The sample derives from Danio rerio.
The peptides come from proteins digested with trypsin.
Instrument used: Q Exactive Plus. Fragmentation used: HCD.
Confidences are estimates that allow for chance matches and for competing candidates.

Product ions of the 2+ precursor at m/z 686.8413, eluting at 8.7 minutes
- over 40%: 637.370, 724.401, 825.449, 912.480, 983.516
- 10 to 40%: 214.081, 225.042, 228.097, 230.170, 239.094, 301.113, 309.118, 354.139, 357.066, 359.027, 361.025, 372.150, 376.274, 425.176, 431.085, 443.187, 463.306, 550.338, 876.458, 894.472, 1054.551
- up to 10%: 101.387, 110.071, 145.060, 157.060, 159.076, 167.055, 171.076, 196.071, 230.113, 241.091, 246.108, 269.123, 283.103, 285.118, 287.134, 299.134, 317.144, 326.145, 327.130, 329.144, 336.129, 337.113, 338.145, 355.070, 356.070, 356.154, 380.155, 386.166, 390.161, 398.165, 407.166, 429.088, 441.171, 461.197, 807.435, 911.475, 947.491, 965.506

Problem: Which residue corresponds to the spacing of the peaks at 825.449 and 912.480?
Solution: Observed difference: 87.031. Matching residue: serine (S). Residue mass: 87.032.

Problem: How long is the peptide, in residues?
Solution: 13 residues.

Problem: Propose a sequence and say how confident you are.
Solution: GSSSAASTSSSSK(tmt)
Confidence in the match: 99%

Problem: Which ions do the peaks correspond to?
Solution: 145.06: b2; 159.08: internal SA; 214.08: b3-H2O; 228.10: internal SSA-H2O; 230.11: internal SAA; 230.17: whole tag; 246.11: internal SSA; 301.11: b4-H2O; 317.14: internal SSAA; 372.15: b5-H2O; 376.27: y1; 390.16: b5; 443.19: b6-H2O; 461.20: b6; 463.31: y2; 550.34: y3; 637.37: y4; 724.40: y5; 807.44: y6-H2O; 825.45: y6; 894.47: y7-H2O; 912.48: y7; 965.51: y8-H2O; 983.52: y8; 1054.55: y9

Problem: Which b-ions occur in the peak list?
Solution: b2, b5 and b6.

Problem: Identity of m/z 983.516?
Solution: The ion at m/z 983.516 is y8, corresponding to the last 8 residues (ASTSSSSK), charge 1+.

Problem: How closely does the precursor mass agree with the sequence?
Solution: Theoretical m/z 686.8413; mass error 0.0 ppm.

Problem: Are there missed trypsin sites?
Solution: No site was missed.